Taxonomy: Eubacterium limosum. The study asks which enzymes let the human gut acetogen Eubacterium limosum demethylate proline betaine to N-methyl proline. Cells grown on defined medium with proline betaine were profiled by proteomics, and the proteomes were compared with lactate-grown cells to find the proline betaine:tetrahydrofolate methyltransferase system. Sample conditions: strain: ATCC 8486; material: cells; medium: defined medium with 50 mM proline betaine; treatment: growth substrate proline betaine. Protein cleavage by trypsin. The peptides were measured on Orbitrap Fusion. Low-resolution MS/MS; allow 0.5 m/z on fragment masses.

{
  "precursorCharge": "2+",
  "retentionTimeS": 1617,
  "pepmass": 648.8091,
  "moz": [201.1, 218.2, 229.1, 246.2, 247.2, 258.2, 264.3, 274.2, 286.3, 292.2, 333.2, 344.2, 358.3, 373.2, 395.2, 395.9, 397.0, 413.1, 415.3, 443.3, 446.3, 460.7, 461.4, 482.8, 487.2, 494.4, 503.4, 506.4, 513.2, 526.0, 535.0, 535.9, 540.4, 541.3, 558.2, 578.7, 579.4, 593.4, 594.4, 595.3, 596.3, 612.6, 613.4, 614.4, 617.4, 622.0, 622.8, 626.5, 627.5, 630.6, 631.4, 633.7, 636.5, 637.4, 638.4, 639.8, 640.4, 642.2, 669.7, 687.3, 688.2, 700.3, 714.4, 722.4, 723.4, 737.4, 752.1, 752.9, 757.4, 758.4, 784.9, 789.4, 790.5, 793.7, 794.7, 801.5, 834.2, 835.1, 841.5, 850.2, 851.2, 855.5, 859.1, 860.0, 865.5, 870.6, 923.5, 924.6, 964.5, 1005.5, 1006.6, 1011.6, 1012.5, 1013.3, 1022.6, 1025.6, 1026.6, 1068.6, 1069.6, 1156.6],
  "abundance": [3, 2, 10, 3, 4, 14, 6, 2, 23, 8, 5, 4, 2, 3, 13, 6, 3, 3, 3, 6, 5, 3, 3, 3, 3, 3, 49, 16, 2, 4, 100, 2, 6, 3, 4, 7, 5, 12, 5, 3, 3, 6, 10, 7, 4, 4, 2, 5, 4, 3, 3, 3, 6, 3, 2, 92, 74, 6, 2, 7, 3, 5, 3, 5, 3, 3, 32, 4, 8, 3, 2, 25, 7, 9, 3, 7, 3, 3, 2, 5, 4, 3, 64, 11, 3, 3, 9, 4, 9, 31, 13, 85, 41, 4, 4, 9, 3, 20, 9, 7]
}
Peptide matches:
1) QYPDAEFIDAK: 99%
Modified residues: none
Formula: C59H85N13O20
Monoisotopic mass: 1295.6034 Da
Precursor mass error: +0.2 ppm
Matched intensity: 26%
Bonds covered: 7 of 10
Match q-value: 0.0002
Observed mass: 1295.604 Da
Residues whose order the peaks leave open: Q1-Y2, P3-D4, A10-K11
Ions assigned:
218.2 → y2+
333.2 → y3+
446.3 → y4+
593.4 → y5+
722.4 → y6+
793.7 → y7+
1005.5 → y9+
503.4 → y9++
292.2 → b2+
964.5 → b8+
274.2 → b2-H2O+
487.2 → b4-NH3+
558.2 → b5-NH3+
687.3 → b6-NH3+
264.3 → a2+
639.8 → precursor-H2O++
594.4 → y5+ M+1
688.2 → b6-NH3+ M+1
723.4 → y6+ M+1
794.7 → y7+ M+1
1006.6 → y9+ M+1